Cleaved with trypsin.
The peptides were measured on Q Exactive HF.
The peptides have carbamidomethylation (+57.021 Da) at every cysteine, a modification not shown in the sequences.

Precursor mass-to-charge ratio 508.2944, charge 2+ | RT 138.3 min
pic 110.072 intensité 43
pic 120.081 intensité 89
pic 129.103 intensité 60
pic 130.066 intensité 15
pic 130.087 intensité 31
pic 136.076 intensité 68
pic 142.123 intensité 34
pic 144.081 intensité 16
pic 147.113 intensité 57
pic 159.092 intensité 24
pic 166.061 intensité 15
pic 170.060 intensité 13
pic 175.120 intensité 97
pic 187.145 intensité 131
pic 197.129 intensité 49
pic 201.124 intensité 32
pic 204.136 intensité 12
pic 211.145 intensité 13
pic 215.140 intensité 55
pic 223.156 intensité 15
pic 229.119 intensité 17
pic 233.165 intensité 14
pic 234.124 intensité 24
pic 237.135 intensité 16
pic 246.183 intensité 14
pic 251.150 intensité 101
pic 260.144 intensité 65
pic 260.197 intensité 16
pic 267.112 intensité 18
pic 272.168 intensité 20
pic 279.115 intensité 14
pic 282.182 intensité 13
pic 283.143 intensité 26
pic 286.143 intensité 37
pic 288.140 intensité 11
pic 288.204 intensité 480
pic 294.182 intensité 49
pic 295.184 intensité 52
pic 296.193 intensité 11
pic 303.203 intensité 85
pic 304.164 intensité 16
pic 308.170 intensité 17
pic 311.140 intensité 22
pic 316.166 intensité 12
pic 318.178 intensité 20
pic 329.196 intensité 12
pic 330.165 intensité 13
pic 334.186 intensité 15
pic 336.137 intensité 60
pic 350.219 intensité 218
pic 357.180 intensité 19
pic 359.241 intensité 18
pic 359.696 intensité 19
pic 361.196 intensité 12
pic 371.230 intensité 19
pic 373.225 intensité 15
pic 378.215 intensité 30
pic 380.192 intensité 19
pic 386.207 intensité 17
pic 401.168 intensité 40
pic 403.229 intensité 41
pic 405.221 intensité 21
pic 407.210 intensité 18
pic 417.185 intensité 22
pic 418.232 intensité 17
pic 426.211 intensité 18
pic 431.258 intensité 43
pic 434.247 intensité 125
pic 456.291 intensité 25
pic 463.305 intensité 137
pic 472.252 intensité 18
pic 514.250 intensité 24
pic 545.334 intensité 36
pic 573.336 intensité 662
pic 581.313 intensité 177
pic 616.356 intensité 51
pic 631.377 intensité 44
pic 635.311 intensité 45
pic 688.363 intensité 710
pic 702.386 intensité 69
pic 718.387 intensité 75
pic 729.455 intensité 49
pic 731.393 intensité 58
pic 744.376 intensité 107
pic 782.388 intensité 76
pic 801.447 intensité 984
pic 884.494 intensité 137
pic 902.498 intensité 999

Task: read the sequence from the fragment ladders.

With m/z 508.2944 and charge 2+, the precursor has a neutral mass of 1014.574 Da.

y fragments, read from the C-terminus, starting with one water and one proton (19.018):
y1 175.120: +156.102 = R
y2 288.204: +113.084 = L/I
y3 403.229: +115.025 = D
y5 573.336: +170.107 = possibly A + V, or G + L/I
y6 688.363: +115.027 = D
y7 801.447: +113.084 = L/I
y8 902.498: +101.051 = T
The gap from the last y ion to the whole peptide (MH+) is 113.08, which corresponds to L/I

Sequence with mass gaps: LTLD(170.107 Da)DLR. I and L are not distinguished.

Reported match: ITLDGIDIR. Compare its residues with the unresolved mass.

- GI: calculated 170.106, observed 170.107
The whole peptide comes to 1014.571 Da, against 1014.574 measured.

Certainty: 99%
Peak labels: 175.120 y1, 187.145 a2, 197.129 b2-H2O, 201.124 int(LD-CO), 215.140 b2, 229.119 int(LD), 288.204 y2, 330.165 int(TLD), 386.207 y3-NH3, 401.168 int(DGID), 403.229 y3, 573.336 y5, 688.363 y6, 801.447 y7, 884.494 y8-H2O, 902.498 y8